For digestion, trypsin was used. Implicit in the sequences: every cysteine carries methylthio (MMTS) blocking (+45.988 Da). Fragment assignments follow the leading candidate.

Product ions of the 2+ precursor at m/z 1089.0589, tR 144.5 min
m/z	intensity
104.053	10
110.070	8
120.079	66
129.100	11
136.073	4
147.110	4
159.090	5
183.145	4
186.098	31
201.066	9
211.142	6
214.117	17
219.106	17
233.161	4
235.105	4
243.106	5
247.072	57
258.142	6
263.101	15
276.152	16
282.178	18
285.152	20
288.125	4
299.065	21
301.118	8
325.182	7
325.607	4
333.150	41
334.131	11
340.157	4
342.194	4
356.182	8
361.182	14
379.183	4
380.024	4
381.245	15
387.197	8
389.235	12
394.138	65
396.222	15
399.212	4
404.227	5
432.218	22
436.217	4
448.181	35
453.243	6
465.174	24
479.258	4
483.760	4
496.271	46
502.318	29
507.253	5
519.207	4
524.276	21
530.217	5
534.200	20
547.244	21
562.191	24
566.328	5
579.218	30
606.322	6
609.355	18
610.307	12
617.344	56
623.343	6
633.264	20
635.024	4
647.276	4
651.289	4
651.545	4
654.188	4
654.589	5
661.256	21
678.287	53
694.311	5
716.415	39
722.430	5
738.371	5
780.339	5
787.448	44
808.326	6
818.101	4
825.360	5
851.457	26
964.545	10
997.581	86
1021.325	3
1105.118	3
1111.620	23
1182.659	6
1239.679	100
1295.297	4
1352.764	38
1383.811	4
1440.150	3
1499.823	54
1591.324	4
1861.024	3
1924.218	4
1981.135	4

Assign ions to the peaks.
  147.110 y1
  276.152 y2
  389.235 y3
  502.318 y4
  617.344 y5
  716.415 y6
  787.448 y7
  997.581 y9
  1111.620 y10
  1182.659 y11
  1239.679 y12
  1352.764 y13
  1499.823 y14
  247.072 b2
  394.138 b3
  465.174 b4
  579.218 b5
  678.287 b6
  129.100 y1-H2O
  258.142 y2-H2O
  562.191 b5-NH3
  661.256 b6-NH3
  808.326 b7-NH3
  211.142 int PL
  214.117 int NV
  235.105 int N[Deamidated]F-CO
  243.106 int GAN
  263.101 int N[Deamidated]F
  282.178 int PLA
  285.152 int ANV
  325.182 int NPL
  333.150 int FAN
  340.157 int GANP
  361.182 int NVF
  381.245 int PLAV
  396.222 int ANPL
  432.218 int FANV
  448.181 int N[Deamidated]FAN
  496.271 int PLAVD
  609.355 int PLAVDL
  104.053 imm(M)
  120.079 imm(F)

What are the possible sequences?
MN[Deamidated]FANVFIGANPLAVDLLEK
How sure: 98%

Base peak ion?
m/z 1239.679: y12, the last 12 residues (GANPLAVDLLEK), charge 1+.

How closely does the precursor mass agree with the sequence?
Calculation gives m/z 1089.0692, hence an error of -9.4 ppm.